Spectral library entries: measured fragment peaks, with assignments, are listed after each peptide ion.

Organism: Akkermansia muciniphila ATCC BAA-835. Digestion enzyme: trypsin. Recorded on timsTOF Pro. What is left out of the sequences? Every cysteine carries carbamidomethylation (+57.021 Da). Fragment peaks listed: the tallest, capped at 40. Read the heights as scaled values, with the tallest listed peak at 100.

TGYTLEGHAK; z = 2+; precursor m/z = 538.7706
237.124 ... 2
247.108 ... 4
304.129 ... 4 [b(3)-H2O]
322.127 ... 2
322.139 ... 13 [b(3)]
324.131 ... 5 [int EGH]
355.206 ... 5 [y(3)]
377.164 ... 4
377.189 ... 4
378.203 ... 3 [y(7) 2+]
395.165 ... 7 [int EGHA]
405.177 ... 11 [b(4)-H2O]
410.220 ... 2
412.230 ... 21 [y(4)]
423.186 ... 11 [b(4)]
437.208 ... 3
490.265 ... 4
509.259 ... 8
517.251 ... 5
520.762 ... 3
523.259 ... 5 [y(5)-H2O]
536.272 ... 2 [b(5)]
541.270 ... 42 [y(5)]
609.297 ... 11
636.344 ... 5 [y(6)-H2O]
654.353 ... 62 [y(6)]
673.327 ... 2
730.348 ... 2
737.393 ... 13 [y(7)-H2O]
755.401 ... 100 [y(7)]
756.365 ... 3
765.388 ... 5
830.396 ... 4
900.456 ... 11 [y(8)-H2O]
918.465 ... 42 [y(8)]
930.428 ... 3 [b(9)]
957.477 ... 10 [y(9)-H2O]
975.487 ... 30 [y(9)]
1058.523 ... 31
1076.534 ... 46 [precursor]
Probability correct: 99%

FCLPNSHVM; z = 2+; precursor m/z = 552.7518
246.122 ... 3
246.133 ... 4
280.109 ... 12 [a(2)]
291.074 ... 2
308.107 ... 33 [b(2)]
311.142 ... 2
330.181 ... 6
359.247 ... 2
386.186 ... 7 [y(3)]
393.191 ... 2 [a(3)]
408.197 ... 8
418.184 ... 3
421.178 ... 2
421.191 ... 6 [b(3)]
436.194 ... 11 [int PNSH]
438.206 ... 3 [int NSHV]
464.231 ... 2
466.197 ... 2
479.217 ... 5 [y(8) 2+]
507.265 ... 2
517.257 ... 2
521.279 ... 3
535.259 ... 27 [int PNSHV]
549.277 ... 2
550.280 ... 3
587.258 ... 7 [y(5)]
589.253 ... 2
598.229 ... 2
620.351 ... 4
648.344 ... 10
666.307 ... 3 [y(6)-H2O]
667.287 ... 4 [y(6)-NH3]
684.310 ... 100 [y(6)]
685.287 ... 2
797.393 ... 38
797.397 ... 6 [y(7)]
856.375 ... 8 [b(7)]
957.424 ... 10 [y(8)]
1069.467 ... 4
1104.504 ... 7
Probability correct: 99%

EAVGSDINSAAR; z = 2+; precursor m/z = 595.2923
201.089 ... 3 [b(2)]
246.158 ... 2 [y(2)]
259.090 ... 2
282.144 ... 9 [b(3)-H2O]
300.156 ... 12 [b(3)]
317.194 ... 3 [y(3)]
339.166 ... 6 [b(4)-H2O]
345.176 ... 2
357.180 ... 2 [b(4)]
359.158 ... 4
373.171 ... 2 [int GSDI]
404.225 ... 10 [y(4)]
408.188 ... 2
416.215 ... 2 [a(5)]
426.201 ... 4 [b(5)-H2O]
444.208 ... 6 [b(5)]
472.237 ... 2
501.239 ... 3 [y(5)-NH3]
518.265 ... 43 [y(5)]
523.216 ... 3
541.223 ... 5 [b(6)-H2O]
559.232 ... 4 [b(6)]
577.280 ... 5
586.288 ... 5 [precursor-H2O 2+]
631.350 ... 27 [y(6)]
654.305 ... 2 [b(7)-H2O]
672.316 ... 4 [b(7)]
746.377 ... 36 [y(7)]
815.390 ... 4 [y(8)-H2O]
833.379 ... 2
833.406 ... 32 [y(8)]
872.422 ... 9 [y(9)-H2O]
890.389 ... 5
890.429 ... 100 [y(9)]
971.488 ... 15 [y(10)-H2O]
989.497 ... 49 [y(10)]
1060.533 ... 6 [y(11)]
1153.555 ... 9
1171.566 ... 12
1189.577 ... 15 [precursor]
Probability correct: 99%

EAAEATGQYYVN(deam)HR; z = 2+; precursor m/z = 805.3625
272.124 ... 2 [b(3)]
312.178 ... 7 [y(2)]
313.170 ... 2
373.169 ... 3 [a(4)]
383.155 ... 2 [b(4)-H2O]
401.165 ... 2 [b(4)]
427.177 ... 1
427.205 ... 5 [y(3)]
444.202 ... 1
472.203 ... 4 [b(5)]
526.277 ... 2 [y(4)]
529.224 ... 1
555.235 ... 2 [b(6)-H2O]
573.250 ... 2 [b(6)]
605.283 ... 4 [y(10) 2+]
629.270 ... 2
669.805 ... 3 [y(11) 2+]
689.337 ... 5 [y(5)]
730.339 ... 1 [a(8)]
758.324 ... 2 [b(8)]
852.397 ... 7 [y(6)]
921.388 ... 1 [b(9)]
980.457 ... 3 [y(7)]
1037.479 ... 2 [y(8)]
1038.472 ... 3
1138.529 ... 3 [y(9)]
1209.571 ... 3 [y(10)]
1320.585 ... 1 [y(11)-H2O]
1409.638 ... 7 [y(12)]
1480.681 ... 4 [y(13)]
1573.704 ... 3
1591.711 ... 24
1609.719 ... 100 [precursor]
Probability correct: 99%